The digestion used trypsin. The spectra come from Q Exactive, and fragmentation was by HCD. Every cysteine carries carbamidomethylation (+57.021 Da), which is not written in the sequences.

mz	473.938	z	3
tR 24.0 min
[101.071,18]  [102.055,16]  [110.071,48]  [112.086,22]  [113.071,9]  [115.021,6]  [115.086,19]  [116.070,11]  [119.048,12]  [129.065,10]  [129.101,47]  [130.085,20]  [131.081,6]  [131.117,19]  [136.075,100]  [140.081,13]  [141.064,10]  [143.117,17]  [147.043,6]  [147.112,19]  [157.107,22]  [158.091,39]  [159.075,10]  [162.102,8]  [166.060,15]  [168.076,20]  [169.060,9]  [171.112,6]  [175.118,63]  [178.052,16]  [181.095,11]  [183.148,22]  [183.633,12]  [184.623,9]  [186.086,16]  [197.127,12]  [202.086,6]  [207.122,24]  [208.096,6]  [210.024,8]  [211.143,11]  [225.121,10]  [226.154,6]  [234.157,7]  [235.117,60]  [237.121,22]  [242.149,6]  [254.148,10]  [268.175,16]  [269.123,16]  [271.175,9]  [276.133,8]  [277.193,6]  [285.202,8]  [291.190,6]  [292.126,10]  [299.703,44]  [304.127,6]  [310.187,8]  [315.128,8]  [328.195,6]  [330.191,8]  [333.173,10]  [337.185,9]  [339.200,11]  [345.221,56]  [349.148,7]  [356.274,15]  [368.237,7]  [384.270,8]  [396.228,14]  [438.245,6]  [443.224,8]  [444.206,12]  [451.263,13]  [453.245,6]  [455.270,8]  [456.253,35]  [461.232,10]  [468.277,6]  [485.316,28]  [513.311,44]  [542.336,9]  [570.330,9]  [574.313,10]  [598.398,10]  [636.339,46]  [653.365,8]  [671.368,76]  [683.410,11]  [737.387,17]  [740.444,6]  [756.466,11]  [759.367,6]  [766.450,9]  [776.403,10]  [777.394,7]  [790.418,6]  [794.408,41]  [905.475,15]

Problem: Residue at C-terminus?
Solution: Residue: arginine (R).

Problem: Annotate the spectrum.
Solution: 175.118 [y1 +R] | 345.221 [y3 +GL] | 636.339 [y5 +YQ] | 737.387 [y6 +T] | 794.408 [y7 +G] | 285.202 [b2 +RK] | 384.270 [b3 +V] | 513.311 [b4 +E] | 683.410 [b6 +IG] | 157.107 [y1-H2O] | 158.091 [y1-NH3] | 271.175 [y2-NH3] | 328.195 [y3-NH3] | 455.270 [y4-H2O] | 456.253 [y4-NH3] | 776.403 [y7-H2O] | 268.175 [b2-NH3] | 183.633 [b3-H2O^2+] | 766.450 [b7-H2O] | 356.274 [a3] | 485.316 [a4] | 349.148 [internal YQG] | 101.071 [immonium Q] | 102.055 [immonium E] | 112.086 [immonium R-NH3] | 136.075 [immonium Y]

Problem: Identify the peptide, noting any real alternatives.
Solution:
#1 RKVEIGTYQGLR (firm, 99%)
Probably mixed in: IQGTIPHPIQGEK/3 at m/z 473.26, with 147.112 [y1] | 242.149 [b2] | 333.173 [y3] | 461.232 [y4] | 574.313 [y5] | 671.368 [y6] | 905.475 [y8]